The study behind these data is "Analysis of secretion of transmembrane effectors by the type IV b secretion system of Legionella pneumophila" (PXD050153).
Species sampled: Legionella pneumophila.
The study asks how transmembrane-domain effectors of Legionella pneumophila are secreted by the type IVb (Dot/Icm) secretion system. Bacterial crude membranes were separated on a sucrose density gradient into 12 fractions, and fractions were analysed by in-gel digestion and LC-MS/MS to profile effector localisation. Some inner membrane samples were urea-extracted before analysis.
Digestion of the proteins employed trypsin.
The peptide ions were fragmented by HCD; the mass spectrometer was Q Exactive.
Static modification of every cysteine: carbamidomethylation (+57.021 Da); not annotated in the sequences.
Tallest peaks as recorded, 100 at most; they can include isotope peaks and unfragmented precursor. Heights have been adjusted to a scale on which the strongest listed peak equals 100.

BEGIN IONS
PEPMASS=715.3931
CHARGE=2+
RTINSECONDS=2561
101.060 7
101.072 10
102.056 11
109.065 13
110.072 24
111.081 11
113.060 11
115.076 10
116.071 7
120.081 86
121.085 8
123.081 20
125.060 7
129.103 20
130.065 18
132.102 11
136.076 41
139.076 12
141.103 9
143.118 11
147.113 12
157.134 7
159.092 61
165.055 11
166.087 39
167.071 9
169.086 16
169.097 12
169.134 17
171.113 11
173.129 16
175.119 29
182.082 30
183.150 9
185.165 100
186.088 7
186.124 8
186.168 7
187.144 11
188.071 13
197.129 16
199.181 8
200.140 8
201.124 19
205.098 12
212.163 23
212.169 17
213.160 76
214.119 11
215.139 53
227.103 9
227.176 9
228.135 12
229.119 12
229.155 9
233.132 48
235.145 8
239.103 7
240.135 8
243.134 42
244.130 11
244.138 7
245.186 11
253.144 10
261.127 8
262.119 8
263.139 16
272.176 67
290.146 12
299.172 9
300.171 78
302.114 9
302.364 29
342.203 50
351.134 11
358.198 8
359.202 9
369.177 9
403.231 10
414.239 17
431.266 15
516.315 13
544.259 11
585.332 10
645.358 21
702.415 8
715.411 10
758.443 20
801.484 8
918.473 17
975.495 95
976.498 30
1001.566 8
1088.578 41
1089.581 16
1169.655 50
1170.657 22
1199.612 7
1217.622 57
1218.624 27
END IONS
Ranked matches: {"VIEIGCIELIDR": "confident, 99%"}
Chemical formula: C62H108N16O20S
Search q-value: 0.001
Organism: Legionella pneumophila
Observed mass: 1428.772 Da
Residues whose order the peaks leave open: V1-I2
Annotated peaks: {"175.119": "y1", "290.146": "y2", "403.231": "y3", "516.315": "y4", "645.358": "y5", "758.443": "y6", "918.473": "y7", "975.495": "y8", "1088.578": "y9", "1217.622": "y10", "213.160": "b2", "342.203": "b3", "1199.612": "y10-18", "185.165": "a2", "102.056": "imm(E)", "186.168": "a2 M+1", "976.498": "y8 M+1", "1089.581": "y9 M+1", "1218.624": "y10 M+1"}